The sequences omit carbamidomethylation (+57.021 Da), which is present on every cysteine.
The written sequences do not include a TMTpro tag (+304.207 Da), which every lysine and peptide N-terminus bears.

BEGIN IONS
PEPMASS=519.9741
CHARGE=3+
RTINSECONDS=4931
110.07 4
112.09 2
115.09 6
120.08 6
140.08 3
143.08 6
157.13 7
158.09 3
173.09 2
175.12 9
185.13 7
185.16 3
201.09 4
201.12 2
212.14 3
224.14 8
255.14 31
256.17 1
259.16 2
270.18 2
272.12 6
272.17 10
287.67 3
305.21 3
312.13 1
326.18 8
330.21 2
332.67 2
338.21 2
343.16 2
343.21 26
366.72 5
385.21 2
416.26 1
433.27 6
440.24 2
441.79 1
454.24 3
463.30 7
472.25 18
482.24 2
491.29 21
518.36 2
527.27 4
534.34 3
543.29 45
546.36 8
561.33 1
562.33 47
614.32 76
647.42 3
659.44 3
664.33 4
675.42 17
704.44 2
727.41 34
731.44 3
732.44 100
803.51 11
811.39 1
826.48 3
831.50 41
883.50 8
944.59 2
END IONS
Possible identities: {"WALGVIAAEAPR": "99%"}
Mods: only the fixed ones
Elemental formula: C66[13C]7H117N17[15N]2O18
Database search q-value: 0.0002
Source protein: Tripartite motif-containing protein 72 (TRIM72, Q6ZMU5)
Species: Homo sapiens
Observed mass: 1556.900 Da
Explained peaks:
  175.12 y(1)
  272.17 y(2)
  343.21 y(3)
  472.25 y(4)
  543.29 y(5)
  614.32 y(6)
  727.41 y(7)
  826.48 y(8)
  883.50 y(9)
  491.29 b(1)
  562.33 b(2)
  675.42 b(3)
  732.44 b(4)
  831.50 b(5)
  944.59 b(6)
  158.09 y(1)-NH3
  255.14 y(2)-NH3
  326.18 y(3)-NH3
  454.24 y(4)-H2O
  463.30 a(1)
  534.34 a(2)
  647.42 a(3)
  704.44 a(4)
  803.51 a(5)
  115.09 int(AA-CO)
  143.08 int(AA)
  157.13 int(AL-CO)
  173.09 int(AE-CO)
  185.13 int(AL)
  201.09 int(AE)
  256.17 int(IAA)
  270.18 int(LGV)
  272.12 int(AAE)
  343.16 int(AAEA)
  385.21 int(IAAE)
  112.09 imm. R-NH3
  305.21 intact tag

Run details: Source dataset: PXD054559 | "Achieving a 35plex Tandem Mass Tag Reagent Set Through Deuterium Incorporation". Organism of origin: Homo sapiens. Sample conditions: material: cells. Proteolysis: trypsin. Peptide fragmentation: HCD.